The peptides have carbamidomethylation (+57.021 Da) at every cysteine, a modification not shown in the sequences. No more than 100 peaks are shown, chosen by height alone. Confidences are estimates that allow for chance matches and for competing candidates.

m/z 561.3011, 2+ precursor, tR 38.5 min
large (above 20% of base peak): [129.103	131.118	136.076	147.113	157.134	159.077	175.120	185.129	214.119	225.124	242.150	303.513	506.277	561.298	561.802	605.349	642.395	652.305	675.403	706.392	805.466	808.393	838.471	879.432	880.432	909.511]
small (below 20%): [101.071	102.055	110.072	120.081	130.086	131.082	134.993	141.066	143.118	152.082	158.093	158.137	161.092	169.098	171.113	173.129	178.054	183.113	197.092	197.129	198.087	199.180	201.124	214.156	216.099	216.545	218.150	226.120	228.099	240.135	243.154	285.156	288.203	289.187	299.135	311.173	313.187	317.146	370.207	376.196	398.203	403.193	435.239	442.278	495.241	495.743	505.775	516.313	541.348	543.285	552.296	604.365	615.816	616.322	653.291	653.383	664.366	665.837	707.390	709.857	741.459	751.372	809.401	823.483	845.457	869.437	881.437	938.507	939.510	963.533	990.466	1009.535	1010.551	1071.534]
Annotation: 175.120 y1, 435.239 y3, 506.277 y4, 605.349 y5, 706.392 y6, 805.466 y7, 963.533 y9, 159.077 b2, 216.099 b3, 317.146 b4, 158.093 y1-NH3, 442.278 y4-CH4SO, 541.348 y5-CH4SO, 642.395 y6-CH4SO, 741.459 y7-CH4SO, 141.066 b2-H2O, 198.087 b3-H2O, 299.135 b4-H2O, 398.203 b5-H2O, 131.082 a2, 552.296 precursor-H2O++, 707.390 y6 13C
Candidate sequences: {"GTGTVTVALM(ox)R": "99%"}
PTMs: oxidation on M10
Formula: C46H84N14O16S
Theoretical neutral mass: 1120.5910 Da
Share of listed intensity explained: 21%
Observed mass: 1120.588 Da

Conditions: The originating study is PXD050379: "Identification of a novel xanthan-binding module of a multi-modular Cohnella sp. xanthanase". This one is from Cohnella sp. Conditions of this sample: strain: 56 VKM B-36720; genome: JAZDQE000000000; material: culture supernatant (secretome); extract: in-gel tryptic digest. For digestion, trypsin was used. Acquisition details: instrument Q Exactive HF, fragmentation HCD.